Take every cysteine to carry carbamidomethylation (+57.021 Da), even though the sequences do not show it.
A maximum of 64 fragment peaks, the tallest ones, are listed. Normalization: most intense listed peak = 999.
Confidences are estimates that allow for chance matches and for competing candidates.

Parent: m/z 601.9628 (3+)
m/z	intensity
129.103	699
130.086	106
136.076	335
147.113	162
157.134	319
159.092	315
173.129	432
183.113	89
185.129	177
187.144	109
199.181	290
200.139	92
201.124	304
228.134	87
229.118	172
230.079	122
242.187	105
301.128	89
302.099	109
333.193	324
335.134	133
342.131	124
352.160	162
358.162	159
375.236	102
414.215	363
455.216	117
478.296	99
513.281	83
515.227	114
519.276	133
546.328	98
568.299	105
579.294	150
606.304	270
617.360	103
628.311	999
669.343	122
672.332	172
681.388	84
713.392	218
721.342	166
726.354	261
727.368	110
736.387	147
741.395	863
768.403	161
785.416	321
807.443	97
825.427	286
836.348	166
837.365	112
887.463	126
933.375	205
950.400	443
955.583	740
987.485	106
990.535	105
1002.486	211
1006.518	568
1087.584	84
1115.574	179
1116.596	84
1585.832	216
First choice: IYHVDIINDDSWWK
Certainty: firm, 99%
Mods: none; Molecular formula: C85H118N20O24; Bond coverage: 9 of 13; Protein: tRNA(His) guanylyltransferase (THG1, A0A1D8PQL3); Protein positions: 248-261; Stretches of unproven order: I1-H3, N8-D10
Peak identities: 129.103 (y1-H2O), 130.086 (y1-NH3), 136.076 (Imm-Y), 147.113 (y1), 159.092 (Imm-W), 333.193 (y2), 352.160 (y5-H2O^2), 414.215 (b3), 513.281 (b4), 515.227 (int YHVD), 519.276 (y3), 606.304 (y4), 628.311 (b5), 741.395 (b6), 933.375 (y7-NH3), 950.400 (y7)

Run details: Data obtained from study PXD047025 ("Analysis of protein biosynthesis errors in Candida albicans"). In terms of species, the sample is from Candida albicans. Sample details: strain: T0; genotype: wild type; material: cells; medium: YPD; time: exponential phase (OD 1.0-1.5). The proteins had been digested by trypsin. Source instrument: Q Exactive.